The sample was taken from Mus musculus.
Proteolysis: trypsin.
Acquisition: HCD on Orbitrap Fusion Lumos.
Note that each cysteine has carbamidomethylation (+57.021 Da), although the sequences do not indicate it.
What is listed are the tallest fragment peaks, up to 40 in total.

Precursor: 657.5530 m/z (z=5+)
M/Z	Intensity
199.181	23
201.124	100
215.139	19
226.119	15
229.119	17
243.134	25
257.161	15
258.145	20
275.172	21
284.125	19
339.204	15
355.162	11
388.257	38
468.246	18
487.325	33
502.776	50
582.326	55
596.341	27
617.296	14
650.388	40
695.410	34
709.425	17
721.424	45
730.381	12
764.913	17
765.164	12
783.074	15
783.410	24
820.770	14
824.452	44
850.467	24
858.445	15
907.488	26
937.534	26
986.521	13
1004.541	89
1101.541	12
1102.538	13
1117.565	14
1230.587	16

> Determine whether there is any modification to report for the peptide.
No, nothing to report.

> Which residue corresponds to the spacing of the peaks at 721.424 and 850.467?
For a gap of 129.043, the match is glutamate (E), with residue mass 129.043.

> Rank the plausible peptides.
* DIKPQLELIEDEEKLKETQPGEAYVIQK	near certain

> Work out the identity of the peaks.
201.124 a2 | 1004.541 y9 | 582.326 b5 | 502.776 y9++ | 721.424 y6 | 824.452 b7 | 650.388 y5 | 388.257 y3 | 695.410 b6 | 487.325 y4 | 907.488 y8 | 937.534 b8 | 243.134 int LE | 850.467 y7 | 783.410 y20+++ isotope | 275.172 y2 | 258.145 y2-NH3 | 284.125 int PGE | 215.139 int LE-CO | 468.246 int PQLE | 229.119 b2 | 226.119 int PQ | 257.161 y2-H2O | 339.204 b3-H2O | 783.074 y20+++ | 1117.565 y19++ | 820.770 y21+++ | 617.296 int PGEAYV | 355.162 int PGEA

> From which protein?
Microtubule-associated protein 1B (Map1b, P14873), residues 850 to 877.

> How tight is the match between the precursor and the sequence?
m/z (calc) = 657.5520; error = +1.6 ppm.

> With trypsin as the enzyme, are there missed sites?
2, located after K14 and K16.